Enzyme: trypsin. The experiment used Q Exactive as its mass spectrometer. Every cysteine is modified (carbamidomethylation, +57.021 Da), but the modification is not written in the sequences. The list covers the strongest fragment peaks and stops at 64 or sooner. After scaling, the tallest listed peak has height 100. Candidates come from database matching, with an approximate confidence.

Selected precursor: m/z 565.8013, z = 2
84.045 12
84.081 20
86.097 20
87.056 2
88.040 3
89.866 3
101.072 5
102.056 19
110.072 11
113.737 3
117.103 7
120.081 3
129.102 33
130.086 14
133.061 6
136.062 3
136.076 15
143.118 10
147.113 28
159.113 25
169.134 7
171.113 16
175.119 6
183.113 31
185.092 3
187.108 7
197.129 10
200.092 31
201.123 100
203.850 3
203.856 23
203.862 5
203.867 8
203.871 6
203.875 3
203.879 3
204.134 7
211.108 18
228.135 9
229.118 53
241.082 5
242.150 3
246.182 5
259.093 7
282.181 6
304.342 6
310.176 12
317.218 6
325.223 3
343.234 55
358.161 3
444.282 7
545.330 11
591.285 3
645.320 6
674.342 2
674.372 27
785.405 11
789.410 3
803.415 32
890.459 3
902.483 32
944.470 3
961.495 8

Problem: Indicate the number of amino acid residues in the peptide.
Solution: It contains 10 residues.

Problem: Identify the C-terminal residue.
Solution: Lysine, written K.

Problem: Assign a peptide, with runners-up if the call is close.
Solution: EVVEETTPVK
Estimated confidence: 99%

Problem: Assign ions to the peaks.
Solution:
  84.045 imm(E-H2O)
  84.081 imm(K-NH3)
  102.056 a1
  129.102 y1-H2O
  130.086 y1-NH3
  147.113 y1
  169.134 PV-CO internal
  197.129 PV internal
  201.123 a2
  211.108 b2-H2O
  229.118 b2
  241.082 EE-H2O internal
  246.182 y2
  259.093 EE internal
  310.176 b3-H2O
  325.223 y3-H2O
  343.234 y3
  358.161 VEE internal
  444.282 y4
  545.330 y5
  674.372 y6
  785.405 y7-H2O
  803.415 y7
  902.483 y8

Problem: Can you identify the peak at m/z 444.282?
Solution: It is y4 at m/z 444.282: the last 4 residues (TPVK), charge 1+.